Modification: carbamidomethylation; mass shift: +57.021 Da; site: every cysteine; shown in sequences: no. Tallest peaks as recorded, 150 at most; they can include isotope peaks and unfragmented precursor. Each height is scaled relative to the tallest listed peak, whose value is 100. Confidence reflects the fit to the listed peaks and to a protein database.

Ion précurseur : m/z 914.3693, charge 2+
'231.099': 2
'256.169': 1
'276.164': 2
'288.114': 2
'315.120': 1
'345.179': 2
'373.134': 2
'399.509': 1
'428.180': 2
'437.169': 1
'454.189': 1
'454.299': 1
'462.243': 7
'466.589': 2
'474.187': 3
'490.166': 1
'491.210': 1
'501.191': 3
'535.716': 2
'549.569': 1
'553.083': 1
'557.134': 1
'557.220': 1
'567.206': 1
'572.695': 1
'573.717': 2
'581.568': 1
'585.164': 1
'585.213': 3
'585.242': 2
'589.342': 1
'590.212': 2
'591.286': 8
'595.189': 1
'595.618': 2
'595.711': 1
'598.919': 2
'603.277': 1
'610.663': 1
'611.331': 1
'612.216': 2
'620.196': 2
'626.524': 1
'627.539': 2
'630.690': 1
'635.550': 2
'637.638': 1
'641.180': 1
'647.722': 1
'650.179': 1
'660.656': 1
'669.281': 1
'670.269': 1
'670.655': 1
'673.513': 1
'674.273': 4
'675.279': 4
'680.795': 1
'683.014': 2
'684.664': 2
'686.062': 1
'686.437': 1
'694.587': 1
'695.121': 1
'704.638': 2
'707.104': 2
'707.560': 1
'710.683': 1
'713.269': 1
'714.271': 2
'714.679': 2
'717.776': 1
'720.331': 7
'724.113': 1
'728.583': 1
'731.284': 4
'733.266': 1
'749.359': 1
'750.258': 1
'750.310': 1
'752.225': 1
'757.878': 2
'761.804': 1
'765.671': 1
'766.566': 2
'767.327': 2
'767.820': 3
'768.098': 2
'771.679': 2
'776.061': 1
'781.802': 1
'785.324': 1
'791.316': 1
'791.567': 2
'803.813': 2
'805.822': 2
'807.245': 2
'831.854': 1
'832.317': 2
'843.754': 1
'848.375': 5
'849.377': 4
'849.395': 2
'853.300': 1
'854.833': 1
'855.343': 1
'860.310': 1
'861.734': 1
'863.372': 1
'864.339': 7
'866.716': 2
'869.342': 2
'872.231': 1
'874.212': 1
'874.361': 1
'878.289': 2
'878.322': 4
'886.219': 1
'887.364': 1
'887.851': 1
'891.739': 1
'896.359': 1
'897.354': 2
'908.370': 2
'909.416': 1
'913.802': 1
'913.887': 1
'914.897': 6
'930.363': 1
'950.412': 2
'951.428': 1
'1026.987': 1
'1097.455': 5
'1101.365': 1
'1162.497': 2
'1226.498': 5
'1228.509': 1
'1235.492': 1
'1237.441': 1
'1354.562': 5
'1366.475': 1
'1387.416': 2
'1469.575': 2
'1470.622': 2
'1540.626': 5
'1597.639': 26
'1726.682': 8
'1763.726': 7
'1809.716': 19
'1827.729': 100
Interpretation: TEGADQEM(+15.99)TEEEWTR
Assignment confidence: firm
PTMs: oxidation on M8
Theoretical neutral mass: 1826.7265 Da
Precursor mass error: -1.3 ppm
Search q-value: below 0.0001
Measured neutral mass: 1826.724 Da
Residues the ladder does not order: T9-E10, T14-R15
What each peak is: precursor = 1827.729, y13 = 1597.639, y14 = 1726.682, y4 = 591.286, y3 = 462.243, y5 = 720.331, y12 = 1540.626, y8 = 1097.455, y9 = 1226.498, y10 = 1354.562, b7 = 731.284, b8 = 878.322, b6-17 = 585.213, b5 = 474.187, y2 = 276.164, b7-17 = 714.271, b3 = 288.114, y11 = 1469.575, y9-64 = 1162.497, y7 = 950.412, DQE internal = 373.134, b2 = 231.099, b11 = 1237.441, y10-17(2+) = 669.281, y14-18(2+) = 854.833, b7-18 = 713.269, b12 = 1366.475, y12-18(2+) = 761.804, b8-18 = 860.310

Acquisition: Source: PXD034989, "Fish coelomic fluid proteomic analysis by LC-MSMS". The protease here was trypsin. Acquired on timsTOF Pro.